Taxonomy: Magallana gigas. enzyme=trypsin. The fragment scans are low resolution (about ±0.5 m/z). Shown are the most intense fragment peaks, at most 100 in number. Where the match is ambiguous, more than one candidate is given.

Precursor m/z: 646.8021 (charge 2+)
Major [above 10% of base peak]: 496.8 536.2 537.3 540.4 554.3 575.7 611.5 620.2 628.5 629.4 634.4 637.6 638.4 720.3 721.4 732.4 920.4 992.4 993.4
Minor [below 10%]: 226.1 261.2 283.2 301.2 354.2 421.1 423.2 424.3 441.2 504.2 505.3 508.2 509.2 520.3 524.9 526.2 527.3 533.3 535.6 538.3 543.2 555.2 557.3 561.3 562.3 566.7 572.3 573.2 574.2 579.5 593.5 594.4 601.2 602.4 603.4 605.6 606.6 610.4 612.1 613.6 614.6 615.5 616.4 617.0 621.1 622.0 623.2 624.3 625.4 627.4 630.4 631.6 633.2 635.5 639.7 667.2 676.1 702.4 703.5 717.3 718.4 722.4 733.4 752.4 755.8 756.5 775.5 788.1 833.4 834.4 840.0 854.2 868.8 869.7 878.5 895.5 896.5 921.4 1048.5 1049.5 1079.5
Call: AAASPYPDVC(+57.02)NK
Confidence in the match: 0.99
Theoretical neutral mass: 1291.5867 Da
Bonds covered: 7 of 11
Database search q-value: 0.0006
Neutral mass: 1291.590 Da
Order taken from the database: P7-D8, V9-C10, N11-K12
Explained peaks: 637.6 prec-H2O++, 992.4 y8+, 540.4 y9++, 611.5 y11++, 496.8 y8++, 993.4 y8+ isotope, 732.4 y6+, 561.3 b6+, 301.2 b4+, 733.4 y6+ isotope, 543.2 b6-H2O+, 878.5 y7-NH3+, 1079.5 y9+, 895.5 y7+, 562.3 b6+ isotope, 520.3 y4+, 283.2 b4-H2O+, 261.2 y2+, 896.5 y7+ isotope